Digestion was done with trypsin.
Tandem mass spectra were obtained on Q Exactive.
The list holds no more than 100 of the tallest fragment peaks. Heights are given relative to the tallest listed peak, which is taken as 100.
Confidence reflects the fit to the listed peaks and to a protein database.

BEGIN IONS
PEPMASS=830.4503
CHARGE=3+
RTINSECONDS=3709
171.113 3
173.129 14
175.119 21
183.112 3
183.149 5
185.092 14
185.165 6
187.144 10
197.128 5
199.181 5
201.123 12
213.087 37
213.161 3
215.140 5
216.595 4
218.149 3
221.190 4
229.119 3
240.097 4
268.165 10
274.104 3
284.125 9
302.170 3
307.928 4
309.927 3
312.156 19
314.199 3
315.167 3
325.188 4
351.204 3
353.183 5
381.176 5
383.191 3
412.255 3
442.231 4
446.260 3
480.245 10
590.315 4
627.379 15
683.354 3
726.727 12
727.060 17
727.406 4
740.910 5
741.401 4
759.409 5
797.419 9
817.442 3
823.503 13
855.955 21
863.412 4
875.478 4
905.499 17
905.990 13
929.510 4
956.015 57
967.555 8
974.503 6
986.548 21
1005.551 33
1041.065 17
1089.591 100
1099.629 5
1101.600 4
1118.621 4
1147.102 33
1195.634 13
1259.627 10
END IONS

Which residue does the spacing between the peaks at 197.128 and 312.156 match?
Taking the difference yields 115.028, in agreement with aspartate (D), residue mass 115.027.

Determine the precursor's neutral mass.
2488.329 Da, which is the difference m/z − 1.00728 multiplied by 3.

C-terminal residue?
Arginine, R.

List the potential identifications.
VPDPAVTVTERVEEGSPVPELLR
Match confidence: very high, 99%
Close rivals: none found

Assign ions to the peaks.
175.12 [y(1)] | 627.38 [y(5)] | 314.20 [y(5)^2+] | 823.50 [y(7)] | 412.26 [y(7)^2+] | 967.56 [y(9)] | 740.91 [y(13)^2+] | 855.96 [y(15)^2+] | 956.02 [y(17)^2+] | 1005.55 [y(18)^2+] | 1041.07 [y(19)^2+] | 1089.59 [y(20)^2+] | 726.73 [y(20)^3+] | 1147.10 [y(21)^2+] | 1195.63 [y(22)^2+] | 797.42 [y(22)^3+] | 197.13 [b(2)] | 312.16 [b(3)] | 480.25 [b(5)] | 171.11 [int AV] | 173.13 [int VT-CO] | 183.11 [int VT-H2O] | 185.09 [int SP] | 201.12 [int VT] | 213.09 [int PD] | 229.12 [int VE] | 268.17 [int PAV] | 274.10 [int EGS] | 284.13 [int DPA] | 302.17 [int TVT] | 381.18 [int PDPA] | 383.19 [int DPAV] | 727.06 [y(20)^3+ M+1]